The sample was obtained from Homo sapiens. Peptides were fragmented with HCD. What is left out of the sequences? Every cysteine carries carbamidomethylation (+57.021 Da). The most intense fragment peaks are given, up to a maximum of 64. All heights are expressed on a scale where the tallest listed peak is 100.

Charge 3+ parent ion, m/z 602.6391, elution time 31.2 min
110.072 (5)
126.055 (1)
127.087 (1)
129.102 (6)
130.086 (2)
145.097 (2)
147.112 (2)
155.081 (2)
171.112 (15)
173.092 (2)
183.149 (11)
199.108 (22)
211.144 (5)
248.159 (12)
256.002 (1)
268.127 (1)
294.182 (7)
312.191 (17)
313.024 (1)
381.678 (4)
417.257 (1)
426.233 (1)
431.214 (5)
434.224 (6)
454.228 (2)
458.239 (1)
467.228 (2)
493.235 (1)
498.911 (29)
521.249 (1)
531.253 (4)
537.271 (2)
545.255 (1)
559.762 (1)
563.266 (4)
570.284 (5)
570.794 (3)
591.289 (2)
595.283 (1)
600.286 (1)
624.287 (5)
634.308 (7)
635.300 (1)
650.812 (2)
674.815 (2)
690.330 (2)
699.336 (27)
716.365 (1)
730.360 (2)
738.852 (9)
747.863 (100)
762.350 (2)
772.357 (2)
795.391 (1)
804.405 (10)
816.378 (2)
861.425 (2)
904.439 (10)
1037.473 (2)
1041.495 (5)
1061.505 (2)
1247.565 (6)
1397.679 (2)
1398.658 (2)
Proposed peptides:
1. TPLPPTSAHGNVAEGETK	very strong
Modified residues: none
Chemical formula: C77H124N22O28
Monoisotopic mass: 1804.8955 Da
Precursor mass error: -0.0 ppm
Explained intensity: 82%
Bonds covered: 13 of 17
Protein match: Hemopexin (HPX, P02790)
Location: 24-41
Taxon: Homo sapiens
Ions assigned:
| m/z | ion |
|---|---|
| 110.072 | immonium H |
| 129.102 | y1-H2O |
| 130.086 | y1-NH3 |
| 147.112 | y1 |
| 171.112 | a2 |
| 183.149 | int(PL-CO) |
| 199.108 | b2 |
| 211.144 | int(PL) |
| 248.159 | y2 |
| 294.182 | b3-H2O |
| 312.191 | b3 |
| 434.224 | y4 |
| 454.228 | int(PPTSA) |
| 498.911 | y15 3+ |
| 521.249 | y10 2+ |
| 537.271 | b11 2+ |
| 545.255 | y5-H2O |
| 563.266 | y5 |
| 591.289 | int(PPTSAH) |
| 600.286 | y12 2+ |
| 634.308 | y6 |
| 650.812 | y13 2+ |
| 690.330 | y14-H2O 2+ |
| 699.336 | y14 2+ |
| 738.852 | y15-H2O 2+ |
| 747.863 | y15 2+ |
| 795.391 | y16-H2O 2+ |
| 804.405 | y16 2+ |
| 904.439 | y9 |
| 1041.495 | y10 |
| 1397.679 | y14 |